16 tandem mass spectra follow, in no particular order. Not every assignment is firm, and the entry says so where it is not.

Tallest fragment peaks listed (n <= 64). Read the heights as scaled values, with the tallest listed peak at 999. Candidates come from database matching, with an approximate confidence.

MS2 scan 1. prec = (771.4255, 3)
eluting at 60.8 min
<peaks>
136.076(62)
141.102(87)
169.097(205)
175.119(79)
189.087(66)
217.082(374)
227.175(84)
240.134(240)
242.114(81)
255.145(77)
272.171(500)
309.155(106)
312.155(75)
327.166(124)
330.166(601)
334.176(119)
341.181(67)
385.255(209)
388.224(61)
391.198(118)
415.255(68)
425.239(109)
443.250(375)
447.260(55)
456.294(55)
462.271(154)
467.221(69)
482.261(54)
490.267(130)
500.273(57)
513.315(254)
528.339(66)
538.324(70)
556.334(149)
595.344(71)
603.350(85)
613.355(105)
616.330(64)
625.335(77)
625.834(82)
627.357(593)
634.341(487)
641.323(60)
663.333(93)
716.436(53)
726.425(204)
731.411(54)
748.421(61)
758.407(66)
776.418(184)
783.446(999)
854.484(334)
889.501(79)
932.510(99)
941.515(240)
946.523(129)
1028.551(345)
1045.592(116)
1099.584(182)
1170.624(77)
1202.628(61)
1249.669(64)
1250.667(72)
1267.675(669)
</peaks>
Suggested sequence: SEILLGYLGVPAASSAGVNGALPR 99%
Chemical formula: C103H170N28O32
Precursor error: +0.5 ppm
Matched intensity: 88%
Observed mass: 2311.255 Da
Annotation: y1 at 175.119, y2 at 272.171, y3 at 385.255, y4 at 456.294, y5 at 513.315, y6 at 627.357, y7 at 726.425, y8 at 783.446, y9 at 854.484, y10 at 941.515, y11 at 1028.551, y12 at 1099.584, y13 at 1170.624, y14 at 1267.675, y14++ at 634.341, b2 at 217.082, b3 at 330.166, b4 at 443.250, b5 at 556.334, b6 at 613.355, b7 at 776.418, b8 at 889.501, b9 at 946.523, b10 at 1045.592, y2-NH3 at 255.145, y14-H2O at 1249.669, y14-H2O++ at 625.335, y14-NH3++ at 625.834, b3-H2O at 312.155, b4-H2O at 425.239, b5-H2O at 538.324, b6-H2O at 595.344, b7-H2O at 758.407, a2 at 189.087, a4 at 415.255, a5 at 528.339, a7 at 748.421, internal PA-CO at 141.102, internal PA at 169.097, internal IL at 227.175, internal PAA at 240.134, internal PAAS at 327.166, internal LGY at 334.176, internal GYLG at 391.198, internal LLGY at 447.260, immonium Y at 136.076, y14-H2O 13C at 1250.667

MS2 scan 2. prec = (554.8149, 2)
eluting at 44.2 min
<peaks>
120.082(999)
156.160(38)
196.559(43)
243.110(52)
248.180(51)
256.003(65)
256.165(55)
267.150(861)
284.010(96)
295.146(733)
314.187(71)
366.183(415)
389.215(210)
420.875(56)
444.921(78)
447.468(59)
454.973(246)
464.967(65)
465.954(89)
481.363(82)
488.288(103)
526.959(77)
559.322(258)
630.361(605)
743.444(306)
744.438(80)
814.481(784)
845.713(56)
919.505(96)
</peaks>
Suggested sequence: FFALAAVNQK 99%
Chemical formula: C53H81N13O13
Precursor error: +6.8 ppm
Matched intensity: 80%
Observed mass: 1107.615 Da
Annotation: y3 at 389.215, y4 at 488.288, y5 at 559.322, y6 at 630.361, y7 at 743.444, y8 at 814.481, b2 at 295.146, b3 at 366.183, a2 at 267.150, internal NQ at 243.110, internal ALA at 256.165, immonium F at 120.082

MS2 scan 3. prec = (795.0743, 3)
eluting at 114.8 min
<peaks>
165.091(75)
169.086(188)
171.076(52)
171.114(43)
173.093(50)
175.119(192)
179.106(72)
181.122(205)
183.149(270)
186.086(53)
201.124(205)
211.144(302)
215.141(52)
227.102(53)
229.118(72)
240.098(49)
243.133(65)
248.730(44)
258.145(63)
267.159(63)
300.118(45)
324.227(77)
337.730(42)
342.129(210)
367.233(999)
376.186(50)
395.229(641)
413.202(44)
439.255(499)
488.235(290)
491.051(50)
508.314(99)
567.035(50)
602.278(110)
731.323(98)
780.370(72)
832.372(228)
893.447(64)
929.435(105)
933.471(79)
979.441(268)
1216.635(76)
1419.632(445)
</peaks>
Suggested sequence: QLGIIPLLDPEDVFTENPDEK via the M+1 peak 80% / Q[Deamidated]LGIIPLLDPEDVFTENPDEK 10%
A deamidated peptide is hard to tell from a heavier isotope of the unmodified one.
Observed mass: 2382.201 Da (M+1 peak)
Annotation, assuming the first: y4 at 488.235, y5 at 602.278, y6 at 731.323, y7 at 832.372, y8 at 979.441, y12 at 1419.632, y16++ at 929.435, y2-H2O at 258.145, b4-NH3 at 395.229, b5-NH3 at 508.314, internal IIP at 324.227, internal DPE at 342.129, internal PLLD at 439.255

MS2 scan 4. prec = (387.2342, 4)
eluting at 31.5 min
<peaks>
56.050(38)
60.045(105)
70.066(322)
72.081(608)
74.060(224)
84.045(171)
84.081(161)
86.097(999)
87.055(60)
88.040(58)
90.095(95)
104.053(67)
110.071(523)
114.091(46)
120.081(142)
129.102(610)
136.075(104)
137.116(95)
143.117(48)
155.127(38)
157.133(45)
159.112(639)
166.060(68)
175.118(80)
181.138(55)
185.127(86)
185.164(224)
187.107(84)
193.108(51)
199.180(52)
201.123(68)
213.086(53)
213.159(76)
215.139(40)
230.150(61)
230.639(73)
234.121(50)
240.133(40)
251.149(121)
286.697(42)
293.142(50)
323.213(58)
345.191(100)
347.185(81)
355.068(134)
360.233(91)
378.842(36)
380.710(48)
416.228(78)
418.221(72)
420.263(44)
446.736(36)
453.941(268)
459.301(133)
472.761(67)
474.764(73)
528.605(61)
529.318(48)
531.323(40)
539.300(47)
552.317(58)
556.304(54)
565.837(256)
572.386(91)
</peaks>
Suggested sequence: SVTKGEMLKIVGKR 99%
Chemical formula: C67H124N20O19S
Precursor error: +0.3 ppm
Matched intensity: 53%
Observed mass: 1544.908 Da
Annotation: y1 at 175.118, y3 at 360.233, y4 at 459.301, y5 at 572.386, y5++ at 286.697, y10++ at 565.837, y11+++ at 420.263, y12+++ at 453.941, b2 at 187.107, a1 at 60.045, a2 at 159.112, internal IV-CO at 185.164, internal VT at 201.123, internal IV at 213.159, internal TK at 230.150, immonium V at 72.081, immonium T at 74.060, immonium E-H2O at 84.045, immonium K-NH3 at 84.081, immonium L/I at 86.097, immonium M at 104.053

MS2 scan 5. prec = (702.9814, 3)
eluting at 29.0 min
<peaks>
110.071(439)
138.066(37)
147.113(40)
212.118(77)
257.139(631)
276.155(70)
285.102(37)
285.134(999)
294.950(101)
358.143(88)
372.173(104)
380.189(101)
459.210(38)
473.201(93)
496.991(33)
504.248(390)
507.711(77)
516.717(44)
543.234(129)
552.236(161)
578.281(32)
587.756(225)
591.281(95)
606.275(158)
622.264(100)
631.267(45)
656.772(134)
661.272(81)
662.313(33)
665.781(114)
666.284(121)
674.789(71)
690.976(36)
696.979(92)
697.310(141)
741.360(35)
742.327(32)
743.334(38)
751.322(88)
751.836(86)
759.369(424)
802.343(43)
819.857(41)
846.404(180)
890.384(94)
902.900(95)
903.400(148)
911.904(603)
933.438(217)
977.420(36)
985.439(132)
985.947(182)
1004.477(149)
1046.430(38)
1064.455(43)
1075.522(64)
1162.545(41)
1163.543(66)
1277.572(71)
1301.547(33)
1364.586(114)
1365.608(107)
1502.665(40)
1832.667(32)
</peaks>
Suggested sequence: HFPSHHSDSAASSPASPMEK 99%
Chemical formula: C89H131N27O31S
Precursor error: -0.1 ppm
Matched intensity: 88%
Observed mass: 2105.922 Da
Annotation: y1 at 147.113, y2 at 276.155, y4 at 504.248, y5 at 591.281, y6 at 662.313, y7 at 759.369, y7++ at 380.189, y8 at 846.404, y9 at 933.438, y10 at 1004.477, y11 at 1075.522, y12 at 1162.545, y13 at 1277.572, y14 at 1364.586, y15++ at 751.322, y16++ at 819.857, y18++ at 911.904, y19++ at 985.439, b2 at 285.134, b5 at 606.275, b6 at 743.334, b6++ at 372.173, b8++ at 473.201, b9++ at 516.717, b10++ at 552.236, b11++ at 587.756, b12++ at 631.267, b13++ at 674.789, b16++ at 802.343, y7-H2O at 741.360, y15-H2O++ at 742.327, y18-H2O++ at 902.900, y18-NH3++ at 903.400, b9-H2O++ at 507.711, b10-H2O++ at 543.234, b12-H2O++ at 622.264, b13-H2O++ at 665.781, a2 at 257.139, a5 at 578.281, prec-H2O+++ at 696.979, prec-NH3+++ at 697.310, internal PME at 358.143, internal PSHH at 459.210, internal PSHHSD at 661.272, immonium H at 110.071, b13-H2O++ 13C at 666.284, y19++ 13C at 985.947

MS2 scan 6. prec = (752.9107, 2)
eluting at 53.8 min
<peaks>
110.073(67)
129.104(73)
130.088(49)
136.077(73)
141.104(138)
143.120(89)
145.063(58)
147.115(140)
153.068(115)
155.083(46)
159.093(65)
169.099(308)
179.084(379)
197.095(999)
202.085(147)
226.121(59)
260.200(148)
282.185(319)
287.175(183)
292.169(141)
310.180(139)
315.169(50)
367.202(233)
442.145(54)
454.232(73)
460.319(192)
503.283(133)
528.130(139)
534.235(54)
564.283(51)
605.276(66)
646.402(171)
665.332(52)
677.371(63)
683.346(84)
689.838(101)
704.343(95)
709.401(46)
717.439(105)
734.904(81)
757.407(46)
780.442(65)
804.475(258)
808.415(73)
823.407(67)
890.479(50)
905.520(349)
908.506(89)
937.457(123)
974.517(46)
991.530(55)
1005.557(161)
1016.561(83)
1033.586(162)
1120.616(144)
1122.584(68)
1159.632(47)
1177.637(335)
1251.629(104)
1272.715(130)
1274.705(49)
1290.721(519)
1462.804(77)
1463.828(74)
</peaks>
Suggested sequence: [Acetyl]-ATLGSQTSAWSILK 99%
Chemical formula: C67H109N17O22
Precursor error: +9.0 ppm
Matched intensity: 52%
Observed mass: 1503.807 Da
Annotation: y1 at 147.115, y2 at 260.200, y4 at 460.319, y5 at 646.402, y6 at 717.439, y7 at 804.475, y8 at 905.520, y9 at 1033.586, y10 at 1120.616, y11 at 1177.637, y12 at 1290.721, y1-H2O at 129.104, y1-NH3 at 130.088, y9-NH3 at 1016.561, y11-H2O at 1159.632, y12-H2O at 1272.715, b2-H2O at 197.095, b3-H2O at 310.180, b4-H2O at 367.202, b5-H2O at 454.232, b7-H2O at 683.346, internal GS at 145.063, immonium W at 159.093

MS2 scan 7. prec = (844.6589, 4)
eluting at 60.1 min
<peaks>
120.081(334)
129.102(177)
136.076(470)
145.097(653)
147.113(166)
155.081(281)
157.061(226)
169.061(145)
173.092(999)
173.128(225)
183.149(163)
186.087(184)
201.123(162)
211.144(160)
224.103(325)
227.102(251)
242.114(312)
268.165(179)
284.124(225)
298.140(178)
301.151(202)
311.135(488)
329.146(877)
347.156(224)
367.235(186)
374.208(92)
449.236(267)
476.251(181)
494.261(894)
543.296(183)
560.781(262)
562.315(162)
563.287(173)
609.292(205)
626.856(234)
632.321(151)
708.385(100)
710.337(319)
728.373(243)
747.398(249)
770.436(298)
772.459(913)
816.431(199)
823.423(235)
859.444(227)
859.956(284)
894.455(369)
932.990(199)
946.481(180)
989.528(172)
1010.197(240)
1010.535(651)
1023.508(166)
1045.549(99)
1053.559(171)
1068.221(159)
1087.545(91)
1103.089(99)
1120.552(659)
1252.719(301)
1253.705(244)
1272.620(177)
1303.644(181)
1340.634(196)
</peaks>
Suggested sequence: GQPFGAAVSTAGEVVFQTGMVGYPEALTDPSYK via the M+1 peak 70% / GQPFGAAVSTAGEVVFQ[Deamidated]TGMVGYPEALTDPSYK 20%
A deamidated peptide is hard to tell from a heavier isotope of the unmodified one.
Observed mass: 3374.606 Da (M+1 peak)
Annotation, assuming the first: y1 at 147.113, y4 at 494.261, y5 at 609.292, y6 at 710.337, y7 at 823.423, y8 at 894.455, y9 at 1023.508, y10 at 1120.552, y10++ at 560.781, y12 at 1340.634, b2 at 186.087, b8 at 728.373, b14 at 1272.620, y1-H2O at 129.102, y4-H2O at 476.251, y6-NH3++ at 347.156, b2-NH3 at 169.061, internal PEA at 298.140, internal PFGAAV at 543.296, immonium F at 120.081, immonium Y at 136.076

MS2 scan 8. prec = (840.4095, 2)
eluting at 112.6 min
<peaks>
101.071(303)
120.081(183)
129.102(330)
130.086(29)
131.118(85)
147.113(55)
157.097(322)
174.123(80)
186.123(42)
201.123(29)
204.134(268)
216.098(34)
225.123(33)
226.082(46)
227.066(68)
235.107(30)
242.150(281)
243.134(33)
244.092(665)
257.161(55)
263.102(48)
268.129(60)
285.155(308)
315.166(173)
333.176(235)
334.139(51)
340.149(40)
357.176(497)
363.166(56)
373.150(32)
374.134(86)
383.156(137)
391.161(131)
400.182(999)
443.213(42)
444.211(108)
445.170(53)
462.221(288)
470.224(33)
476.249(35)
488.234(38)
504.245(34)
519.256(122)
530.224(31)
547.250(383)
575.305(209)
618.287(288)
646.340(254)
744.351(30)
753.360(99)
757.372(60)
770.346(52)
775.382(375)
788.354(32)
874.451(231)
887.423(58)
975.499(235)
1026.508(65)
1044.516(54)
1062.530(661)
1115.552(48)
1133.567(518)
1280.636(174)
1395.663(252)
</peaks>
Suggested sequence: [Carbamyl]-LQDFASTVEALEEGK 99%
Chemical formula: C72H114N18O28
Precursor error: -0.3 ppm
Matched intensity: 85%
Observed mass: 1678.804 Da
Annotation: y1 at 147.113, y2 at 204.134, y3 at 333.176, y4 at 462.221, y5 at 575.305, y6 at 646.340, y7 at 775.382, y8 at 874.451, y9 at 975.499, y10 at 1062.530, y11 at 1133.567, y12 at 1280.636, y13 at 1395.663, b1 at 157.097, b2 at 285.155, b3 at 400.182, b4 at 547.250, b5 at 618.287, y1-NH3 at 130.086, y2-H2O at 186.123, y3-H2O at 315.166, y4-H2O at 444.211, y7-H2O at 757.372, y10-H2O at 1044.516, y11-H2O at 1115.552, y14-H2O++ at 753.360, b2-NH3 at 268.129, b3-NH3 at 383.156, b4-NH3 at 530.224, b7-H2O at 788.354, b8-H2O at 887.423, a1 at 129.102, a2 at 257.161, a4 at 519.256, internal TV at 201.123, internal QD-CO at 216.098, internal LE-H2O at 225.123, internal DF-CO at 235.107, internal LE at 243.134, internal QD at 244.092, internal DF at 263.102, internal DFA at 334.139, internal QDF at 391.161, internal EALE at 443.213, immonium Q at 101.071, immonium F at 120.081

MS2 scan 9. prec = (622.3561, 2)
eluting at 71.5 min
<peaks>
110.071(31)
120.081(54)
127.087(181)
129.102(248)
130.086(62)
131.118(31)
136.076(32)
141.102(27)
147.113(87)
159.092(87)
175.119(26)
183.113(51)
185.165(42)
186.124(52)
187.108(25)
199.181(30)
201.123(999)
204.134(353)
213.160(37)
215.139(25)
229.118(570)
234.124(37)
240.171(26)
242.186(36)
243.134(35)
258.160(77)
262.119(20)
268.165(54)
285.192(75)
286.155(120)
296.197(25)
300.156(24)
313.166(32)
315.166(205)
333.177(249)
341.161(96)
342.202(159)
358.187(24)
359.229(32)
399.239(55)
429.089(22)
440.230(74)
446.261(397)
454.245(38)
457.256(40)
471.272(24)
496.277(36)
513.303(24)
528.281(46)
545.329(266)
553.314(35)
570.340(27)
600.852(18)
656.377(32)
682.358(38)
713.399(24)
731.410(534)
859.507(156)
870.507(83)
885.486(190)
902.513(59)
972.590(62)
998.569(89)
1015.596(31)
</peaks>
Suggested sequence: DLLK[Carbamyl]WVLEGK 99%
Chemical formula: C58H94N14O16
Precursor error: +0.3 ppm
Matched intensity: 80%
Observed mass: 1242.698 Da
Annotation: y1 at 147.113, y2 at 204.134, y3 at 333.177, y4 at 446.261, y5 at 545.329, y6 at 731.410, y7 at 902.513, y8 at 1015.596, b2 at 229.118, b3 at 342.202, b4 at 513.303, y1-H2O at 129.102, y1-NH3 at 130.086, y2-H2O at 186.124, y2-NH3 at 187.108, y3-H2O at 315.166, y6-H2O at 713.399, y7-NH3 at 885.486, y8-NH3 at 998.569, b4-NH3 at 496.277, b5-NH3 at 682.358, a2 at 201.123, internal VL-CO at 185.165, internal VL at 213.160, internal LE-CO at 215.139, internal LE at 243.134, internal WV-CO at 258.160, internal LK[Carbamyl] at 285.192, internal WV at 286.155, internal LEG at 300.156, internal K[Carbamyl]W at 358.187, internal WVL at 399.239, internal K[Carbamyl]WV at 457.256, internal LK[Carbamyl]W at 471.272, internal WVLE at 528.281, internal LK[Carbamyl]WV at 570.340, immonium W at 159.092

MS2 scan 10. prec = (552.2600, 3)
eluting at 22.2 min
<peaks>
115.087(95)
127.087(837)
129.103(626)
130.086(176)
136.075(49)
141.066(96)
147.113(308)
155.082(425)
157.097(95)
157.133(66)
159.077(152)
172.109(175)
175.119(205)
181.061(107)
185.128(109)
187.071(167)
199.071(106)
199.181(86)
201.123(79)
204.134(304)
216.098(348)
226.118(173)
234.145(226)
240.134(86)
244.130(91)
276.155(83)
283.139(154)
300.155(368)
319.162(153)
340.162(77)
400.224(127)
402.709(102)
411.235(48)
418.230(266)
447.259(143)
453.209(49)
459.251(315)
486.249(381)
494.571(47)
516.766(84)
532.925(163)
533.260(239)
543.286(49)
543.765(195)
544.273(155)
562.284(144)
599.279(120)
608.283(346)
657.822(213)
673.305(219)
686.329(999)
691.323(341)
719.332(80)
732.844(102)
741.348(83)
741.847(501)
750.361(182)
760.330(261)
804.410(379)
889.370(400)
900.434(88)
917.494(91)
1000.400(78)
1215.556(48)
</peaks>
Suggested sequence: GPQGVEDGDRPQPSSK via the M+1 peak 85%
Chemical formula: C67H108N22O27
Matched intensity: 53%
Observed mass: 1653.758 Da (M+1 peak)
Annotation: y1 at 147.113, y2 at 234.145, y4 at 418.230, y7++ at 400.224, y9++ at 486.249, y10++ at 543.765, y11 at 1215.556, y11++ at 608.283, y12++ at 657.822, y13++ at 686.329, y14++ at 750.361, y15+++ at 532.925, b2 at 155.082, b3 at 283.139, b4 at 340.162, y1-H2O at 129.103, y1-NH3 at 130.086, y11-H2O++ at 599.279, y14-H2O++ at 741.348, y14-NH3++ at 741.847, a2 at 127.087, internal GV at 157.097, internal PQ at 226.118, y15+++ 13C at 533.260

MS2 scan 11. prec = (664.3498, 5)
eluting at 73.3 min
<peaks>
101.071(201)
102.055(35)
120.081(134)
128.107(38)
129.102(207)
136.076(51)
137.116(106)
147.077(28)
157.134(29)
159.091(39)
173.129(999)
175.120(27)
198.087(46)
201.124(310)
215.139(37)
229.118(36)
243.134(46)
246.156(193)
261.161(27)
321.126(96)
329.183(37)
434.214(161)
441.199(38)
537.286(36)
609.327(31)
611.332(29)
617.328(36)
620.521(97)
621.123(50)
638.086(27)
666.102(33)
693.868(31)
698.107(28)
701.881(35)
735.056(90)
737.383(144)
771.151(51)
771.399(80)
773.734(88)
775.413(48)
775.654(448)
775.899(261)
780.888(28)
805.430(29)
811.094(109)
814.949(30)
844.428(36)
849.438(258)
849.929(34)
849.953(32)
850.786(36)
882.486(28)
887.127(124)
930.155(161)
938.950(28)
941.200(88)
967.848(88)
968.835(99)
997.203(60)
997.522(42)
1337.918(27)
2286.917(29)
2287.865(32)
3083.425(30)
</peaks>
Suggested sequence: TVQSLEIDLDSMRNLKASLENSLREVEAR via the M+1 peak 85% / TVQSLEIDLDSMRN[Deamidated]LKASLENSLREVEAR 5%
A deamidated peptide is hard to tell from a heavier isotope of the unmodified one.
Chemical formula: C138H238N42O50S
Matched intensity: 50%
Observed mass: 3316.713 Da (M+1 peak)
Annotation, assuming the first: y1 at 175.120, y2 at 246.156, y9++ at 537.286, y12++ at 701.881, y13++ at 737.383, y19+++ at 735.056, y21+++ at 811.094, y22+++ at 849.438, y23+++ at 887.127, y24+++ at 930.155, y25+++ at 967.848, b2 at 201.124, b3 at 329.183, b15-NH3++ at 849.929, a2 at 173.129, internal LE-CO at 215.139, internal ID at 229.118, internal LE at 243.134, immonium Q at 101.071, immonium E at 102.055

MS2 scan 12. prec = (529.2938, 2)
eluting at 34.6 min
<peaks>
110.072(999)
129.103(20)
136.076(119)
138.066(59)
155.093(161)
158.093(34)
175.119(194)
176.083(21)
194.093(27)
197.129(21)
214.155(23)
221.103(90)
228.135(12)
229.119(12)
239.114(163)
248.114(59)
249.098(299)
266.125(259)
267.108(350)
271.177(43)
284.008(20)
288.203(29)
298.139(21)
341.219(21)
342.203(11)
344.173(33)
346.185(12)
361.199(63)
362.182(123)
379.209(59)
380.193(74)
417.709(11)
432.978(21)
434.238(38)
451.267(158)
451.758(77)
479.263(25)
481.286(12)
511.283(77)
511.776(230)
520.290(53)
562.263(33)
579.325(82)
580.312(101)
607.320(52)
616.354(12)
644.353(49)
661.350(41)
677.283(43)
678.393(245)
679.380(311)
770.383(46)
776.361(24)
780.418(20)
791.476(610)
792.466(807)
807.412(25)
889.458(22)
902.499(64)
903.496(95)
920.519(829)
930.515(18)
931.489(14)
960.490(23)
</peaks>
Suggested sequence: HQIVQ[Deamidated]YLR 70% / HQ[Deamidated]IVQYLR 30%
Positional isomers that this scan does not fully resolve.
Observed mass: 1056.573 Da
Annotation, assuming the first: y1 at 175.119, y2 at 288.203, y3 at 451.267, y4 at 580.312, y5 at 679.380, y6 at 792.466, y7 at 920.519, b2 at 266.125, b3 at 379.209, b5 at 607.320, b6 at 770.383, y1-NH3 at 158.093, y2-NH3 at 271.177, y3-NH3 at 434.238, y7-NH3 at 903.496, b2-H2O at 248.114, b2-NH3 at 249.098, b3-H2O at 361.199, b3-NH3 at 362.182, a5 at 579.325, prec-H2O++ at 520.290, internal VQ[Deamidated] at 229.119, internal QIV at 341.219, internal IVQ[Deamidated] at 342.203, immonium H at 110.072, immonium Y at 136.076

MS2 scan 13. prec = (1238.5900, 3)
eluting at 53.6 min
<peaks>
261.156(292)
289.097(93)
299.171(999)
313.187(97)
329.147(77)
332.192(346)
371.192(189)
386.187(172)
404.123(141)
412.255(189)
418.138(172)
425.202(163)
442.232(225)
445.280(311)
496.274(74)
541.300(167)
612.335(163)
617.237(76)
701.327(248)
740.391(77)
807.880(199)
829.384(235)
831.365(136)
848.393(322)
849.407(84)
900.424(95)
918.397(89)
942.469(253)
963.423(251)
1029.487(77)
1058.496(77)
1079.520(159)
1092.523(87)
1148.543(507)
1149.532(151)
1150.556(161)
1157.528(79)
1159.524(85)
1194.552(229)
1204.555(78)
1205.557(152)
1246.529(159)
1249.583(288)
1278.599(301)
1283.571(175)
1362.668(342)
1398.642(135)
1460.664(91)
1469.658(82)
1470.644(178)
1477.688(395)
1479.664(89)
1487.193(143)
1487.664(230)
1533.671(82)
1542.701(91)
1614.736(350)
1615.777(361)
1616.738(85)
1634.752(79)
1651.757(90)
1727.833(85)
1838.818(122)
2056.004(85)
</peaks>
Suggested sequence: VAQLEAQC[Carbamidomethyl]QEPC[Carbamidomethyl]KDTVQIHDITGKDC[Carbamidomethyl]QDIANK via the M+1 peak 90%
Chemical formula: C152H250N46O56S3
Matched intensity: 67%
Observed mass: 3712.748 Da (M+1 peak)
Annotation: y2 at 261.156, y3 at 332.192, y4 at 445.280, y7 at 848.393, y8 at 963.423, y10 at 1148.543, y11 at 1249.583, y12 at 1362.668, y13 at 1477.688, y14 at 1614.736, y14++ at 807.880, y15 at 1727.833, y18 at 2056.004, y22++ at 1278.599, y25++ at 1487.193, b3 at 299.171, b4 at 412.255, b5 at 541.300, b6 at 612.335, b7 at 740.391, b8 at 900.424, b10 at 1157.528, b13 at 1542.701, b28++ at 1634.752, y7-NH3 at 831.365, y13-NH3 at 1460.664, y24-NH3++ at 1398.642, internal QC[Carbamidomethyl] at 289.097, internal AQL at 313.187, internal EAQ at 329.147, internal QLE at 371.192, internal PC[Carbamidomethyl]K at 386.187, internal DC[Carbamidomethyl]Q at 404.123, internal C[Carbamidomethyl]QE at 418.138, internal AQLE at 442.232, internal PC[Carbamidomethyl]KDTV at 701.327

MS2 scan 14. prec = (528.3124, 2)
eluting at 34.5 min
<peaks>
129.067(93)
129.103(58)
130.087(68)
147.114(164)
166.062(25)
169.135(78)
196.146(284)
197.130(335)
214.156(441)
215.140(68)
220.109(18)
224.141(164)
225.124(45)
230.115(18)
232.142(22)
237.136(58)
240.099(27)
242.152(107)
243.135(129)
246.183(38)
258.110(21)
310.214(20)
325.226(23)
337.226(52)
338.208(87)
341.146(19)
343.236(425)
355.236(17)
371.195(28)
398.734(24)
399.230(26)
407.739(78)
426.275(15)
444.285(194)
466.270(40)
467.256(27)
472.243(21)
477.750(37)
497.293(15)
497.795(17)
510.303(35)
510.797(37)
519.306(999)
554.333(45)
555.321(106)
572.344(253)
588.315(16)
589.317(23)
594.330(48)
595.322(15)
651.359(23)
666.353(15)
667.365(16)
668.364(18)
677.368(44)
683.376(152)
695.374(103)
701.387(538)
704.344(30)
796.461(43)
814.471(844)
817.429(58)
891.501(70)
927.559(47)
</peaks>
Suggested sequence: QILEQTPVK 99%
Chemical formula: C47H82N12O15
Precursor error: +7.6 ppm
Matched intensity: 87%
Observed mass: 1054.610 Da
Annotation: y1 at 147.114, y2 at 246.183, y3 at 343.236, y4 at 444.285, y5 at 572.344, y6 at 701.387, y7 at 814.471, y7++ at 407.739, y8 at 927.559, b2 at 242.152, b3 at 355.236, y1-H2O at 129.103, y1-NH3 at 130.087, y3-H2O at 325.226, y4-H2O at 426.275, y5-H2O at 554.333, y5-NH3 at 555.321, y6-H2O at 683.376, y7-H2O at 796.461, y7-H2O++ at 398.734, y7-NH3++ at 399.230, b2-H2O at 224.141, b2-NH3 at 225.124, b3-H2O at 337.226, b3-NH3 at 338.208, b4-H2O at 466.270, b4-NH3 at 467.256, b5-H2O at 594.330, b6-H2O at 695.374, b8-H2O at 891.501, a2 at 214.156, prec-H2O++ at 519.306, internal PV-CO at 169.135, internal PV at 197.130, internal LE-CO at 215.140, internal QT at 230.115, internal EQ-H2O at 240.099, internal LE at 243.135, internal EQ at 258.110, internal LEQ at 371.195, internal LEQT at 472.243

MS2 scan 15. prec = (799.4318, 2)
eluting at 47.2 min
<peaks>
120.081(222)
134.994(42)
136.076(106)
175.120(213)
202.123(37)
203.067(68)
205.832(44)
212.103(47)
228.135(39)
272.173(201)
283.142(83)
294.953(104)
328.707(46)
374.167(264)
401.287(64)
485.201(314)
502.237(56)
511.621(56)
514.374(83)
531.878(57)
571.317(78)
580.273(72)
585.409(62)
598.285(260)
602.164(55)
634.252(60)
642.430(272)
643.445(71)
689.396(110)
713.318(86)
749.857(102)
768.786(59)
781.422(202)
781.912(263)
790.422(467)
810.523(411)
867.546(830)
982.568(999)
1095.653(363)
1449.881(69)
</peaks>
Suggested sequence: SN[Deamidated]ATQLDGPAGALLLR 75% / SNATQ[Deamidated]LDGPAGALLLR 25%
Positional isomers that this scan does not fully resolve.
Observed mass: 1596.849 Da
Annotation, assuming the first: y1 at 175.120, y3 at 401.287, y4 at 514.374, y5 at 585.409, y6 at 642.430, y8 at 810.523, y9 at 867.546, y10 at 982.568, y11 at 1095.653, b2 at 203.067, y14-H2O++ at 689.396, b5-H2O at 485.201, b6-H2O at 598.285, b7-H2O at 713.318, prec-H2O++ at 790.422, internal GPAG at 283.142

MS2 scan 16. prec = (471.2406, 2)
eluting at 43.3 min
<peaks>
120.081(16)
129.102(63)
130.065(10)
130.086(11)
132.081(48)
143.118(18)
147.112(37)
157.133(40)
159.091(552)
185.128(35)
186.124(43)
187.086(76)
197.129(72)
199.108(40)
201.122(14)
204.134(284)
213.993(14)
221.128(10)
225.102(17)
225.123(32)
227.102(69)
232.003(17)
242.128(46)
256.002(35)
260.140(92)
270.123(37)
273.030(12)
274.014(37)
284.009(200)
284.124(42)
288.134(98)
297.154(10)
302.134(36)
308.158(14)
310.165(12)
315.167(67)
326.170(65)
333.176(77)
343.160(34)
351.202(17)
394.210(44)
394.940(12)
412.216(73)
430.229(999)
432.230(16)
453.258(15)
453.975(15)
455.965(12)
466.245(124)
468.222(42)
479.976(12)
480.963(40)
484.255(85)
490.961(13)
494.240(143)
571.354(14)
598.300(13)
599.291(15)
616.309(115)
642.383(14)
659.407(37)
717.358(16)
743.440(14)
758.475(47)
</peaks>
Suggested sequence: [Gln->pyro-Glu]-QLTWPEGK 99%
Chemical formula: C44H64N10O13
Precursor error: +1.3 ppm
Matched intensity: 70%
Observed mass: 940.467 Da
Annotation: y1 at 147.112, y2 at 204.134, y3 at 333.176, y4 at 430.229, y5 at 616.309, y6 at 717.358, b2 at 225.123, b3 at 326.170, y1-H2O at 129.102, y1-NH3 at 130.086, y2-H2O at 186.124, y3-H2O at 315.167, y4-H2O at 412.216, y5-H2O at 598.300, b3-H2O at 308.158, b4-H2O at 494.240, a2 at 197.129, internal PE-CO at 199.108, internal PE at 227.102, internal TW-CO at 260.140, internal TW-H2O at 270.123, internal PEG at 284.124, internal TW at 288.134, immonium W at 159.091

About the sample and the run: Species sampled: Homo sapiens. Proteolytic enzyme: trypsin. Fragmented by HCD.